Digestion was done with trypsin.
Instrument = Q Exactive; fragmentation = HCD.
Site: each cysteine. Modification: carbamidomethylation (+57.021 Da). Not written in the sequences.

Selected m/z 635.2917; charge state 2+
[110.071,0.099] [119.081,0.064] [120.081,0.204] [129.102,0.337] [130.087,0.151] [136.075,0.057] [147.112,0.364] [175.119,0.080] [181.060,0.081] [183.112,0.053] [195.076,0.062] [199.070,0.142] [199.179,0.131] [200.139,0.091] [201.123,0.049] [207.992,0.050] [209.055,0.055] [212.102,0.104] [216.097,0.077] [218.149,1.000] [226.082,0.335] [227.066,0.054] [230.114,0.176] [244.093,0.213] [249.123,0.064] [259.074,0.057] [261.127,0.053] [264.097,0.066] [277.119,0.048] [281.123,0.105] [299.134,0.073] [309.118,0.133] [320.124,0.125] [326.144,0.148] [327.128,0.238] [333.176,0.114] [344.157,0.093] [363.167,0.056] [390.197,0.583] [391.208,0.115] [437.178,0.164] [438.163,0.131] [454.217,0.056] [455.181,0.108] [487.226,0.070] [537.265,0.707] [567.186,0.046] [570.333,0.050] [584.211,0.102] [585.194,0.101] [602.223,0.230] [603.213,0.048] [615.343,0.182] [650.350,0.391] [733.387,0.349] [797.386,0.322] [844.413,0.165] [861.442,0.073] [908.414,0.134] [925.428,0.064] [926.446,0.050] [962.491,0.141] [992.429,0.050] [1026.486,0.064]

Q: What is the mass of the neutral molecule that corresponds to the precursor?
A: Subtract 1.00728 from the m/z and multiply the result by 2: 1268.569 Da.

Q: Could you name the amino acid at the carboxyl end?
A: Lysine, i.e. K.

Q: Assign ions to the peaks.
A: 147.112: y1 +K, 218.149: y2 +A, 333.176: y3 +D, 390.197: y4 +G, 537.265: y5 +F, 650.350: y6 +L, 797.386: y7 +M[Oxidation], 1026.486: y9 +TQ, 244.093: b2 +EN, 129.102: y1-H2O, 130.087: y1-NH3, 200.139: y2-H2O, 201.123: y2-NH3, 733.387: y7-CH4SO, 861.442: y8-CH4SO, 908.414: y8-NH3, 454.217: y8-H2O^2+, 962.491: y9-CH4SO, 226.082: b2-H2O, 227.066: b2-NH3, 327.128: b3-H2O, 602.223: b5-H2O, 603.213: b5-NH3, 216.097: a2, 212.102: internal-TQ-H2O, 230.114: internal-TQ, 261.127: internal-M[Oxidation]L, 320.124: internal-FGD, 326.144: internal-NTQ-H2O, 344.157: internal-NTQ, 120.081: imm F

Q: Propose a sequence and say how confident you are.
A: ENTQM[Oxidation]LFGDAK
Est. probability: 0.99

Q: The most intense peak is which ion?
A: At m/z 218.149 the ion is y2, which denotes the last 2 residues (AK), charge 1+.

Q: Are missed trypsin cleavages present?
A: No.